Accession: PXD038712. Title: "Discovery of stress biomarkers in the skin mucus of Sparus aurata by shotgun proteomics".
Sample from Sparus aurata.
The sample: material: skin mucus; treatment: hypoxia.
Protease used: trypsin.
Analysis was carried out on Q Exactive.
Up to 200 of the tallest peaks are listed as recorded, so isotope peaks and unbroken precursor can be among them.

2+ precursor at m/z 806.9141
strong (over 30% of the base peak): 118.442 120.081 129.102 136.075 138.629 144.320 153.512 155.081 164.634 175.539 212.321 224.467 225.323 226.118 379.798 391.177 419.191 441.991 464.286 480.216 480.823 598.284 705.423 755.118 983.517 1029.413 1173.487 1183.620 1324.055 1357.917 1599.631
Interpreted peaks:
120.081: imm(F)
129.102: y1-H2O
136.075: imm(Y)
155.081: b2-H2O
226.118: b3-H2O
464.286: y4
705.423: y6
983.517: y8
1183.620: y10
Top hit: ATAADSLYDLQGFLK
Probability correct: 90%
Mods: none | Elemental formula: C73H113N17O24 | Calculated mass: 1611.8144 Da | Precursor error: -0.5 ppm | Cleavages seen: 4 of 14 | Source protein: DENN domain containing 4C (DENND4C, A0A671YX40) | Residues: 592-606 | Precursor neutral mass: 1611.814 Da